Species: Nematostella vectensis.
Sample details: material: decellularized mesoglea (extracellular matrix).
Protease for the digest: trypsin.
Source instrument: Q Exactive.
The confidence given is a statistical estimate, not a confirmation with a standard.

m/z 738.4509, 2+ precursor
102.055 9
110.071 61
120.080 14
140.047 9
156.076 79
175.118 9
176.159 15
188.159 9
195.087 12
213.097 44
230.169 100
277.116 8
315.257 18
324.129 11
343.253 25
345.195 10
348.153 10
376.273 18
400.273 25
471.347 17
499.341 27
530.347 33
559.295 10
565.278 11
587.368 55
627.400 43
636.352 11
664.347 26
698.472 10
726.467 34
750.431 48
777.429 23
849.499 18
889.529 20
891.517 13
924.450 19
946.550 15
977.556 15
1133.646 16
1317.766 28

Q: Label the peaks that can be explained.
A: 376.273 = y1, 530.347 = y3, 587.368 = y4, 750.431 = y5, 849.499 = y6, 977.556 = y7, 1133.646 = y9, 343.253 = b1, 400.273 = b2, 499.341 = b3, 627.400 = b4, 726.467 = b5, 889.529 = b6, 946.550 = b7, 315.257 = a1, 471.347 = a3, 698.472 = a5, 230.169 = whole tag

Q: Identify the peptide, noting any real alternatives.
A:
1) [TMT6plex]-LGVQVYGPGK[TMT6plex] | very high, 99%

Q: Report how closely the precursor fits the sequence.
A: The deviation from the calculated m/z of 738.4529 is -2.8 ppm.

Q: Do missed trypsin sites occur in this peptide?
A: Zero missed sites.

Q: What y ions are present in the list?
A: y1, y3, y4, y5, y6, y7 and y9.